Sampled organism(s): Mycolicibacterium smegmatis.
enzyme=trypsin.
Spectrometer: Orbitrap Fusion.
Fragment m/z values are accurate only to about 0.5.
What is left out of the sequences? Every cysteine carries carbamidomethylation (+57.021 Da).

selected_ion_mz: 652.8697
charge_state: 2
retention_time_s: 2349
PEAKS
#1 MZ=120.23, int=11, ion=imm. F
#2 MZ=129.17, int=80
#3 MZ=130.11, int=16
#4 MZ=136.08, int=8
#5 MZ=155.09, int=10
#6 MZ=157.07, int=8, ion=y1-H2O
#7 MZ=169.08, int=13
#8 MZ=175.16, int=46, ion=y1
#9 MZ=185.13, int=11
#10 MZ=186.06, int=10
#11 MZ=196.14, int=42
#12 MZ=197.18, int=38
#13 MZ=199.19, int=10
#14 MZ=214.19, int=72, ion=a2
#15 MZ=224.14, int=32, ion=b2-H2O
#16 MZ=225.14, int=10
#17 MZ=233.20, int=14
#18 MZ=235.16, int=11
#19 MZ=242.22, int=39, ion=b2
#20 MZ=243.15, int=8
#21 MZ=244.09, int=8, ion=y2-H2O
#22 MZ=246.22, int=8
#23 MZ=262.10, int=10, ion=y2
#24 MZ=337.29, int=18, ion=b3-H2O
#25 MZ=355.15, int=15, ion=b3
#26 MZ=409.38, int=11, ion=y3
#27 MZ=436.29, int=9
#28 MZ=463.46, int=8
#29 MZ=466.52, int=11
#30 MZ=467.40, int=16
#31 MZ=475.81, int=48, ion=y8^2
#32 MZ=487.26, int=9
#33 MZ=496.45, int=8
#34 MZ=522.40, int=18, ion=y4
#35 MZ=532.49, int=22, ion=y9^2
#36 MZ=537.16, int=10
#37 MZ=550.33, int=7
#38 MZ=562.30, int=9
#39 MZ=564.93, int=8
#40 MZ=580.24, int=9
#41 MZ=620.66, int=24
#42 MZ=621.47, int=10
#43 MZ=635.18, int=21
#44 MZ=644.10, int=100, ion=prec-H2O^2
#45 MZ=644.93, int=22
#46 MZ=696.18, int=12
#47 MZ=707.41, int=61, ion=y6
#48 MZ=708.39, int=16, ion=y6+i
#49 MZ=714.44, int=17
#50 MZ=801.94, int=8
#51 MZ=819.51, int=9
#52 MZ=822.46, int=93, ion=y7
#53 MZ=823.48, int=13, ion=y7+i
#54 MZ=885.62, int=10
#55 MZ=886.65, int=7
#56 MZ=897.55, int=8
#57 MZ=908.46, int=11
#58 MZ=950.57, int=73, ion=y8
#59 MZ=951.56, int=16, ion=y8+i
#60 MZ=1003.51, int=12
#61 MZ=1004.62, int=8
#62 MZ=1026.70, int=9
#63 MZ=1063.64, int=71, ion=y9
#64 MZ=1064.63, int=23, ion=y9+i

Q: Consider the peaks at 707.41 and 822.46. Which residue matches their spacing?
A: A difference of 115.05 is observed; it matches aspartate (D), residue mass 115.03.

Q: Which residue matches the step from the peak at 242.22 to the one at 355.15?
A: Subtraction gives 112.93, which matches the residue mass of leucine or isoleucine (L/I) (113.08).

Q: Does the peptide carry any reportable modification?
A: None.

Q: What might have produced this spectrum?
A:
  QIIKDGQLFSR 99%

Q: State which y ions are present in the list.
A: y1, y2, y3, y4, y6, y7, y8 and y9.

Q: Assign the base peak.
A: The ion prec-H2O^2 accounts for m/z 644.10: the whole peptide after loss of water.

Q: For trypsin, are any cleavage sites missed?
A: 1 left uncut: after K4.